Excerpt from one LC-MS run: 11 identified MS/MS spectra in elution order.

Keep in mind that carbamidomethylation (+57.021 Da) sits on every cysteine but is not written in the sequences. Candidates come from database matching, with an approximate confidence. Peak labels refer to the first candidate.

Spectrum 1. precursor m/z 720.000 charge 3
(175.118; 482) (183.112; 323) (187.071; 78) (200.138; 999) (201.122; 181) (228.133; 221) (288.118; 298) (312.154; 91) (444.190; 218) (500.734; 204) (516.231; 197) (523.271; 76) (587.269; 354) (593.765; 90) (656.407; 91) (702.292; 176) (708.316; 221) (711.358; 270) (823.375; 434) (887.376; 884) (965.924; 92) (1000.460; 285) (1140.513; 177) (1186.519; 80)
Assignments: y1 (175.118), y4 (516.231), y5 (587.269), y6 (702.292), y9 (887.376), y9(2+) (444.190), y10 (1000.460), y10(2+) (500.734), y12 (1186.519), y12(2+) (593.765), y14(2+) (708.316), y19(2+) (965.924), b2 (228.133), y5-CH4SO (523.271), y9-CH4SO (823.375), b3-NH3 (312.154), b11-H2O (1140.513), a2 (200.138), int(VT-H2O) (183.112), int(GE) (187.071), int(VT) (201.122), int(TGE) (288.118)
Ranking: {"QVTGEEVTQDALGGADAHM[Oxidation]GR": 0.90}

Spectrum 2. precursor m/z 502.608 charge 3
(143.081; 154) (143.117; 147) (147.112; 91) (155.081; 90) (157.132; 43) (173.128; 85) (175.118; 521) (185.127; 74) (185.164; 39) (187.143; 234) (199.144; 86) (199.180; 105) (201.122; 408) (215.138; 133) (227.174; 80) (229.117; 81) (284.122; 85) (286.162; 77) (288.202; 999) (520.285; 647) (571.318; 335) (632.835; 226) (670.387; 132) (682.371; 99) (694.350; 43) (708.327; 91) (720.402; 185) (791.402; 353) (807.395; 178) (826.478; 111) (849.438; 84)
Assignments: y1 (175.118), y2 (288.202), y5 (571.318), y5(2+) (286.162), y6 (670.387), y8 (826.478), y12(2+) (632.835), y13(2+) (682.371), b2 (143.081), int(VT-CO) (173.128), int(VV) (199.144), int(VT) (201.122), int(DI) (229.117), int(PAD) (284.122)
Ranking: {"AAVTEAHGVVPADIR": 0.99}

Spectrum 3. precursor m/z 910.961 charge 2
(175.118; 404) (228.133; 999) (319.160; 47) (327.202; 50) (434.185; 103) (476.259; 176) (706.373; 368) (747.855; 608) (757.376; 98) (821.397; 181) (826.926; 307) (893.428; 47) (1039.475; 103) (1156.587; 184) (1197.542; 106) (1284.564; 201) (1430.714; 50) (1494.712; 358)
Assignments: y1 (175.118), y6 (706.373), y7 (821.397), y9 (1039.475), y11 (1197.542), y12 (1284.564), y14 (1494.712), y14(2+) (747.855), b2 (228.133), b3 (327.202), y14-CH4SO (1430.714)
Ranking: {"LNVPLSSAAM[Oxidation]DTVTETR": 0.99}

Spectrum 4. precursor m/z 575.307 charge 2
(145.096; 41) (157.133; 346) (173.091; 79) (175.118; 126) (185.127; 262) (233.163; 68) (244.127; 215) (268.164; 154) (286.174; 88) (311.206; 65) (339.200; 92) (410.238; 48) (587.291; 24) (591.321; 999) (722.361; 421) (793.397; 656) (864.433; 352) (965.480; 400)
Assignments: y1 (175.118), y5 (591.321), y6 (722.361), y7 (793.397), y8 (864.433), y9 (965.480), b2 (185.127), b3 (286.174), b3-H2O (268.164), b4-H2O (339.200), b5-H2O (410.238), a2 (157.133), int(TA-CO) (145.096), int(TA) (173.091), int(TAA) (244.127)
Ranking: {"ALTAAMPTFAR": 0.99}

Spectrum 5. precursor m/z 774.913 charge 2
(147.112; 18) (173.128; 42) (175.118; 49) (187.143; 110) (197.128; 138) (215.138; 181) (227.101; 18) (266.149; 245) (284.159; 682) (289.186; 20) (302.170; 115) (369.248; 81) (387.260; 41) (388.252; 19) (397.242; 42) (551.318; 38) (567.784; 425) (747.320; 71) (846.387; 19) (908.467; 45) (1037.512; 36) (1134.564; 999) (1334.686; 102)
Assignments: y1 (147.112), y3 (289.186), y4 (388.252), y5 (551.318), y8 (908.467), y9 (1037.512), y10 (1134.564), y10(2+) (567.784), y12 (1334.686), b2 (215.138), b3 (302.170), b2-H2O (197.128), b3-H2O (284.159), b4-H2O (397.242), a2 (187.143), int(PE) (227.101), int(PEDELY) (747.320)
Ranking: {"LTSLPEDELYVAAK": 0.99}

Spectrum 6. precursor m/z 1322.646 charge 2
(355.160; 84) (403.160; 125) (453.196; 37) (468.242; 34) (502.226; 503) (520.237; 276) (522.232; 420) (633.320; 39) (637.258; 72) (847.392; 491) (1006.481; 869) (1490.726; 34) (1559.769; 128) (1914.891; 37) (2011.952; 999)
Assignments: y4 (522.232), y5 (637.258), y7 (847.392), y14 (1559.769), y17 (1914.891), y18 (2011.952), y18(2+) (1006.481), b5 (520.237), b6 (633.320), b4-H2O (403.160), b5-H2O (502.226), int(PPEE) (453.196)
Ranking: {"ADFSVIPPEEPATSEKVPIDSEMR": 0.90}

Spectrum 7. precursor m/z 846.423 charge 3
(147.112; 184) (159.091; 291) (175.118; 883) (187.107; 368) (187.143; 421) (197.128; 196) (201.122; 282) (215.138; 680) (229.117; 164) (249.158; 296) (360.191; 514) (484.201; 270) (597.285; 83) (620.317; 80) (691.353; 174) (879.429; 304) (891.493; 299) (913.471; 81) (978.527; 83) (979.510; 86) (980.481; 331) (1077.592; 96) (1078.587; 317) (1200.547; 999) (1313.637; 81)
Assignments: y1 (175.118), y5 (620.317), y6 (691.353), y8 (879.429), y9 (980.481), b2 (215.138), b2-H2O (197.128), a2 (187.143)
Ranking: {"TLLETTAQMAADPTLTSTAQAM[Oxidation]VR": 0.90}

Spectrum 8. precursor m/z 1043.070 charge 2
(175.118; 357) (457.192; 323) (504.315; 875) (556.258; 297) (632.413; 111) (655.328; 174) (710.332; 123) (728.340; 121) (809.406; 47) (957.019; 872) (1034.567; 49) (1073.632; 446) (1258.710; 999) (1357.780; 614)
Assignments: y4 (504.315), y5 (632.413), y10 (1073.632), y12 (1258.710), y13 (1357.780), y18(2+) (957.019), b7 (728.340), b7-H2O (710.332), b8-H2O (809.406), int(PTEE) (457.192), int(PTEEV) (556.258), int(PTEEVV) (655.328)
Ranking: {"TAPTEEVVGQGLEAAKPFIK": 0.90}

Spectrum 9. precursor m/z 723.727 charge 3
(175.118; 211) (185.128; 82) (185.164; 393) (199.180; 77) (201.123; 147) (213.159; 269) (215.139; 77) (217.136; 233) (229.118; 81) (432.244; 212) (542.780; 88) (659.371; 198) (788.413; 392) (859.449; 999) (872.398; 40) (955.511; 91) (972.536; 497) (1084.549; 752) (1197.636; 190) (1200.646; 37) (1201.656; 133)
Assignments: y4 (432.244), y6 (659.371), y7 (788.413), y8 (859.449), y9 (972.536), b2 (213.159), b9 (955.511), b10 (1084.549), b10(2+) (542.780), b11 (1197.636), a2 (185.164), int(LA) (185.128), int(VE-CO) (201.123), int(VE) (229.118)
Ranking: {"IVEEKGDLAELLAENLGVEK": 0.90}

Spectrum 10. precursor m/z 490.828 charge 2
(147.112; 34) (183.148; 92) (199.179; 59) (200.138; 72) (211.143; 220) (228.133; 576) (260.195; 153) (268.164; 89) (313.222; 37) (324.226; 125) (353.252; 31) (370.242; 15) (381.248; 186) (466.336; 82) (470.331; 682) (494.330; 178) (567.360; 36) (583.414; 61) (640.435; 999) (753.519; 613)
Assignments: y1 (147.112), y2 (260.195), y4 (470.331), y5 (583.414), y6 (640.435), y7 (753.519), b3 (228.133), a3 (200.138), int(LP-CO) (183.148), int(LP) (211.143), int(GLP) (268.164), int(LPL) (324.226), int(LGLP) (381.248)
Ranking: {"GGILGLPLIK": 0.99}

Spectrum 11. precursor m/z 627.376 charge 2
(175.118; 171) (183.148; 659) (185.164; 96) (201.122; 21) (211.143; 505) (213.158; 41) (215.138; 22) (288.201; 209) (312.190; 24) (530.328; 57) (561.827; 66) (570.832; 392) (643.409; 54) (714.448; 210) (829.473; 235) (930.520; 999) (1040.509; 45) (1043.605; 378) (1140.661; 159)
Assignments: y1 (175.118), y2 (288.201), y4 (530.328), y5 (643.409), y6 (714.448), y7 (829.473), y8 (930.520), y9 (1043.605), y10 (1140.661), y10(2+) (570.832), b2 (211.143), y10-H2O(2+) (561.827), a2 (183.148), int(IT) (215.138), int(PIT) (312.190)
Ranking: {"IPITDALLELR": 0.99}

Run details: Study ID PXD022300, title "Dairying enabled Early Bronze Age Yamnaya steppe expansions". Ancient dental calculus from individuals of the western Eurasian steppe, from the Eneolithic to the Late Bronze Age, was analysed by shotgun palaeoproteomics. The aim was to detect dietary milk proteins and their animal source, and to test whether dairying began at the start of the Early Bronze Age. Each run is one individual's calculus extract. Sample conditions: organism: Homo sapiens; material: dental calculus (ancient). The peptides result from digestion with trypsin. Note that the instrument was Q Exactive HF.